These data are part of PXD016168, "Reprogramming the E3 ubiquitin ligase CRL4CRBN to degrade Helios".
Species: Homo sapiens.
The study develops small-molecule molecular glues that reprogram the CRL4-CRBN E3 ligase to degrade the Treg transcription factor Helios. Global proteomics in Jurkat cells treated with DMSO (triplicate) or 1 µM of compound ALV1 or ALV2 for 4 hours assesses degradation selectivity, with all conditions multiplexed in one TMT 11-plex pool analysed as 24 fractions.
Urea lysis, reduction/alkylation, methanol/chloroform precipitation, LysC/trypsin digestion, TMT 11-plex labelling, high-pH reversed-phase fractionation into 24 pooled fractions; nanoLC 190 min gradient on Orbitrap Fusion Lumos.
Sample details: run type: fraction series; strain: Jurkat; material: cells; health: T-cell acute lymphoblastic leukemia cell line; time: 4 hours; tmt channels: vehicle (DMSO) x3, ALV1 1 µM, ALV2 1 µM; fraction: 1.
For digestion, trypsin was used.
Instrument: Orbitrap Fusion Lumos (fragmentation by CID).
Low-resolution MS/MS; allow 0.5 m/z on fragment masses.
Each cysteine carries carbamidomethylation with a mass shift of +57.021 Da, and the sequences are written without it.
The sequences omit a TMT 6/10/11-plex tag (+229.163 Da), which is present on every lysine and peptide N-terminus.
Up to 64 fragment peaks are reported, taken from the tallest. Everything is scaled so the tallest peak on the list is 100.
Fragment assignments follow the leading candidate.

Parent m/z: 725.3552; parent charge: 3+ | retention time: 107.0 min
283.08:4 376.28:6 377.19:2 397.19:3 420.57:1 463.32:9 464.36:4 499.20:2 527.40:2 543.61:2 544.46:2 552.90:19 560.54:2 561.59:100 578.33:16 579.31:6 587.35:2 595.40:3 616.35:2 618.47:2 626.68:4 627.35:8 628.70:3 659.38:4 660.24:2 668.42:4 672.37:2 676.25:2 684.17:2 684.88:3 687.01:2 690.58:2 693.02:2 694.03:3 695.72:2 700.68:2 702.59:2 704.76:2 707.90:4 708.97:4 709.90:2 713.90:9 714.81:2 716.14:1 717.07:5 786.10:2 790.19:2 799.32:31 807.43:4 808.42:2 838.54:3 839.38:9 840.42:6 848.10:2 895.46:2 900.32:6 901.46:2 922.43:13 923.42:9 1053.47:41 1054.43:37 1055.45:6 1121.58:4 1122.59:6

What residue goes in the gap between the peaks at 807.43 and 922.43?
The match is aspartate (D): gap 115.00, residue mass 115.03.

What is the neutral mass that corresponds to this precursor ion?
Neutral mass = 3 × (m/z − 1.00728) = 2173.044 Da.

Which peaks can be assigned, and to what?
y1 376.28; y1 iso1 377.19; y2 463.32; y8²⁺ 561.59; y3 578.33; b9-H2O²⁺ 595.40; b10-H2O²⁺ 659.38; b10²⁺ 668.42; b12²⁺ 799.32; b5 807.43; b5 iso1 808.42; y5 839.38; b6 922.43; b6 iso1 923.42; b7 1053.47; y8 1121.58

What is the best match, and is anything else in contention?
YADDIDMPGQNFDSK (prob. 99%)

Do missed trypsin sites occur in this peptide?
Zero.